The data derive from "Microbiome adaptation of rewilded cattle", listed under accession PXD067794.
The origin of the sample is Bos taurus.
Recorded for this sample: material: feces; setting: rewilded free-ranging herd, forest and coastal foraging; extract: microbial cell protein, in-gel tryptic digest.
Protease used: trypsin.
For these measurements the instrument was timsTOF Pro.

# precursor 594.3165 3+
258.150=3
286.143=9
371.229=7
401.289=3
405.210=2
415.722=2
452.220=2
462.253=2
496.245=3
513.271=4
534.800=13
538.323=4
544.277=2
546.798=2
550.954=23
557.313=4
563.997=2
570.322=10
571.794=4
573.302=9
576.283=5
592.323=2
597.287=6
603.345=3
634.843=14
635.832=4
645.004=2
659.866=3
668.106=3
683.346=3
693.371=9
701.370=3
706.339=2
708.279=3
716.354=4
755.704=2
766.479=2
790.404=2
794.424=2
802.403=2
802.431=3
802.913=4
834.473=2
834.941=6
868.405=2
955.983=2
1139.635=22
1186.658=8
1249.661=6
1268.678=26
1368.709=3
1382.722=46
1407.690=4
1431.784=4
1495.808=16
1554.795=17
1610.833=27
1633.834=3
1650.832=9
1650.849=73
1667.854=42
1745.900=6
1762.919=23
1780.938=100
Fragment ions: 286.14 (b3), 401.29 (y3), 496.25 (b5-NH3), 513.27 (b5), 534.80 (y9++), 538.32 (y10-CH4SO++), 570.32 (y10++), 634.84 (y11++), 683.35 (y12-NH3++), 1139.64 (y10), 1268.68 (y11), 1382.72 (y12), 1495.81 (y13), 1610.83 (y14), 1650.83 (y15-NH3), 1667.85 (y15), 1780.94 (p)
Likeliest peptide: LGDLNEAGM[Oxidation]VHNLLIR - almost certain, 99%
Error: -1.4 ppm
Share of listed intensity explained: 55%
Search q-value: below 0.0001
Source protein: Unconventional myosin-VIIb (MYO7B, A0AAA9T0J5)
Position in protein: 73-88
Order taken from the database: G8-L13, L14-R16